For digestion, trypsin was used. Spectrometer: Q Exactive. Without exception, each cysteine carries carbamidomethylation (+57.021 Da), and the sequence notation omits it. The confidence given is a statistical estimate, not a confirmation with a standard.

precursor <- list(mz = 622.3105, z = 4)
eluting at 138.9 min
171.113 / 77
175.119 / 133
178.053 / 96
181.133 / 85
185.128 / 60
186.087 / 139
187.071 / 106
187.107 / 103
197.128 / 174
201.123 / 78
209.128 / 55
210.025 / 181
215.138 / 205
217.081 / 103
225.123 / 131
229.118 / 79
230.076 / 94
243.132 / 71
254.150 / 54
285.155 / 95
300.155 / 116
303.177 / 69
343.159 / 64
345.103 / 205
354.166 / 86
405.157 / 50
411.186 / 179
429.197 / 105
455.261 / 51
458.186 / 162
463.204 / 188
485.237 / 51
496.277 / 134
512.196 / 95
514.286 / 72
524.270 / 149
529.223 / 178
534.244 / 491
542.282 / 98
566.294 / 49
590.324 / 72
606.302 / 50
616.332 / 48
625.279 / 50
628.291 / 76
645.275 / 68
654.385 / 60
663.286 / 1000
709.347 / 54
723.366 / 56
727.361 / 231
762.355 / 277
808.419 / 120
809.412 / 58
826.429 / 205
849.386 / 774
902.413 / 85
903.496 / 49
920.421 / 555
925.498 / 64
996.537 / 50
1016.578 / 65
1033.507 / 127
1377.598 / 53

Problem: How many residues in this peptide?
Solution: 23 residues.

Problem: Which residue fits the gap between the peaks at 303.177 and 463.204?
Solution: Here the gap is 160.027, a match for cysteine (C) with carbamidomethylation with its residue mass of 160.031.

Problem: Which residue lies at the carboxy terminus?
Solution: That is arginine (R).

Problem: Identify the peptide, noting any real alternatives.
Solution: EIEGIGQVVALDNDLASVEACQR
Confidence: confident, 99%
Alternative assignments: none

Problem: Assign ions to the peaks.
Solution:
int. GI	171.11
y1+	175.12
int. AL	185.13
int. GQ	186.09
int. EG	187.07
int. SV	187.11
int. LD-CO	201.12
a2+	215.14
b2-H2O+	225.12
int. LD	229.12
int. DN	230.08
b2+	243.13
int. GQV	285.16
int. IEG	300.16
y2+	303.18
int. LDN	343.16
int. DND	345.10
b3-H2O+	354.17
b4-H2O+	411.19
b4+	429.20
int. LDND	458.19
y3+	463.20
a5+	514.29
b5-H2O+	524.27
y4+	534.24
b5+	542.28
y5-H2O+	645.28
y5+	663.29
b7-H2O+	709.35
b7+	727.36
y6+	762.36
b8-H2O+	808.42
b8+	826.43
y7+	849.39
y8-H2O+	902.41
y8+	920.42
b9+	925.50
b10+	996.54
y9+	1033.51
y12+	1377.60